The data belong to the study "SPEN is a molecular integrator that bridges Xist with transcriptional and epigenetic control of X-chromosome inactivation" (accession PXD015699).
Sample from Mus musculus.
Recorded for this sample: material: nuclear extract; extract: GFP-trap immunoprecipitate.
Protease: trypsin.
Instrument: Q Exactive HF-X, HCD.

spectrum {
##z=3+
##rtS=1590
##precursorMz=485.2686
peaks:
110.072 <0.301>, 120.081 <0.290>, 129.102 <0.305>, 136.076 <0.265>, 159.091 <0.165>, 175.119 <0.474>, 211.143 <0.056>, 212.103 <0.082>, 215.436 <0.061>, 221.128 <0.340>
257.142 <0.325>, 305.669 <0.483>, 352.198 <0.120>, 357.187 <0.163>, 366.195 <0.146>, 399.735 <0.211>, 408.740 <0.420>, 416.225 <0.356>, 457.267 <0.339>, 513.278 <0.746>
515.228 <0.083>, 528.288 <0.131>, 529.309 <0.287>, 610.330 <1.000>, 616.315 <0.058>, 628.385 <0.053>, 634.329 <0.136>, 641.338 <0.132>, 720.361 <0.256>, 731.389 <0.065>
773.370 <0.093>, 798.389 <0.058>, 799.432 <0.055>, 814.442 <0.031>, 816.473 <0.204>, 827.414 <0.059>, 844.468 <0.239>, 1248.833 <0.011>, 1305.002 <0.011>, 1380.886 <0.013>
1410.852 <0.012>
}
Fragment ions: 136.076 -> imm. Y, 175.119 -> y1, 211.143 -> int(PL), 257.142 -> y5^2, 305.669 -> y6^2, 357.187 -> b6-H2O^2, 366.195 -> b6^2, 416.225 -> y4, 513.278 -> y5, 610.330 -> y6, 616.315 -> b5-H2O, 634.329 -> b5, 731.389 -> b6, 816.473 -> a7, 844.468 -> b7
Peptide call: EGRKYPLPPPSGR 99%
Elemental formula: C65H104N20O18 | Calculated monoisotopic mass: 1452.7837 Da | Matched intensity: 55% | Bonds covered: 6 of 12 | Organism: Mus musculus | Residues the ladder does not order: E1-Y5, P10-G12